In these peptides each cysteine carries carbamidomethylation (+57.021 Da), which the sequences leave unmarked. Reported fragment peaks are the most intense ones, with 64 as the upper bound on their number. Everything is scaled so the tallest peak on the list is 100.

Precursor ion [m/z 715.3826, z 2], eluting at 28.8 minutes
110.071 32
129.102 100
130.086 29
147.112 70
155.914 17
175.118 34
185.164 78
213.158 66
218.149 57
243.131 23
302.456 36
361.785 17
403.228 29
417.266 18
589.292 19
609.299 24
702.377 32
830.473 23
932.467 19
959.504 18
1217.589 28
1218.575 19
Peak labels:
m/z 147.11: y1+
m/z 218.15: y2+
m/z 403.23: y4+
m/z 589.29: y6+
m/z 702.38: y7+
m/z 830.47: y8+
m/z 959.50: y9+
m/z 1217.59: y11+
m/z 609.30: y11++
m/z 213.16: b2+
m/z 129.10: y1-H2O+
m/z 130.09: y1-NH3+
m/z 185.16: a2+
m/z 243.13: LE internal
Match: VLEEEKLADNAAK (0.99)
Formula: C61H104N16O23; Theoretical neutral mass: 1428.7460 Da; Precursor error: +3.2 ppm; Intensity explained: 76%; Backbone bonds with an ion: 8 of 12; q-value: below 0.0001; Source protein: Ornithine aminotransferase (A0A7M7G4M8); Location: 365-377; Protein's organism: Nasonia vitripennis; Residues the ladder does not order: V1-L2, A8-D9, N10-A11

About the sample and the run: The sample was sourced from Nasonia vitripennis. The enzyme used for digestion was trypsin. Note that the instrument was Q Exactive HF.